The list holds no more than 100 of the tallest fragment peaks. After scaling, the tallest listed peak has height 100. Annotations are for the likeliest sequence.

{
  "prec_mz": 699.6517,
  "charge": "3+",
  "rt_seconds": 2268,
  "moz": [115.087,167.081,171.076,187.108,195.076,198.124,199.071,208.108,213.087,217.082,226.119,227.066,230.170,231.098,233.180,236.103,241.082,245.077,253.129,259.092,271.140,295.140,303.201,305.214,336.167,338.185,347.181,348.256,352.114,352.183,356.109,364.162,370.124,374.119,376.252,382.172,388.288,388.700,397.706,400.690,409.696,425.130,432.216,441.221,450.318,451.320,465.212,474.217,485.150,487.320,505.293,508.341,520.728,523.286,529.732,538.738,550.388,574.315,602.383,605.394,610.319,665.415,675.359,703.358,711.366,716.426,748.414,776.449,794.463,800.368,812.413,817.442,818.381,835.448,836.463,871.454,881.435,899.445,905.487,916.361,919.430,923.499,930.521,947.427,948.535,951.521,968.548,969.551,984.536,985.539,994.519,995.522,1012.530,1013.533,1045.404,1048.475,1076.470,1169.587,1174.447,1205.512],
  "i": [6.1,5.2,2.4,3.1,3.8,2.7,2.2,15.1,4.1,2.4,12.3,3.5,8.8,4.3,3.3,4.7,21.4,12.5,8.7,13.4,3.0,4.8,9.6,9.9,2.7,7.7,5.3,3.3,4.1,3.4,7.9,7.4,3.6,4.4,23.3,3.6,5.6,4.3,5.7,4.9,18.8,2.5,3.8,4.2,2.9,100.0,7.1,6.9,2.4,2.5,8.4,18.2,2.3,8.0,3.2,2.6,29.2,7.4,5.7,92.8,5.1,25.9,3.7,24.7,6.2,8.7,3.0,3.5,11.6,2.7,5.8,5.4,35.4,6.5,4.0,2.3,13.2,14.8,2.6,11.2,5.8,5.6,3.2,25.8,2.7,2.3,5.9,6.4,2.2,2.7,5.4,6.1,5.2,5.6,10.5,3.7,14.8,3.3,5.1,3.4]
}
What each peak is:
* 451.32 = y1+ +K[TMTpro]
* 550.39 = y2+ +V
* 665.42 = y3+ +D
* 794.46 = y4+ +E
* 923.50 = y5+ +E
* 376.25 = b1+ +[TMTpro]-A
* 505.29 = b2+ +E
* 916.36 = b5+ +S[Phospho]ED
* 1045.40 = b6+ +E
* 1174.45 = b7+ +E
* 776.45 = y4-H2O+
* 905.49 = y5-H2O+
* 574.32 = b3-H3PO4+
* 703.36 = b4-H3PO4+
* 818.38 = b5-H3PO4+
* 947.43 = b6-H3PO4+
* 1076.47 = b7-H3PO4+
* 1205.51 = b8-H3PO4+
* 348.26 = a1+
* 356.11 = int EDE-H2O
* 374.12 = int EDE
* 305.21 = cleaved tag
Leading candidate: [TMTpro]-AES[Phospho]EDEEEEDVK[TMTpro]
How sure: 0.99
Lower-ranked matches: none
PTMs: a TMTpro tag on the N-terminus, phosphorylation on S3 and a TMTpro tag on K12; Share of listed intensity explained: 41%; Bonds covered: 9 of 11; Species: Homo sapiens; Precursor neutral mass: 2095.933 Da; Cleavage: one end was not made by the enzyme

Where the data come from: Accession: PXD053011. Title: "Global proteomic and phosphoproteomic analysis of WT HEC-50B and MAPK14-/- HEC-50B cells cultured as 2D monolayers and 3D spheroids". Derived from Homo sapiens. Sample details: strain: HEC-50B; material: cells; time: 12 days culture; extract: phosphopeptides (Fe-NTA enrichment); mixed conditions: wild type and MAPK14 knockout, 2D monolayer and 3D spheroid; fraction: 1. Digested with trypsin. Spectra were acquired by HCD fragmentation; the instrument was Orbitrap Exploris 480.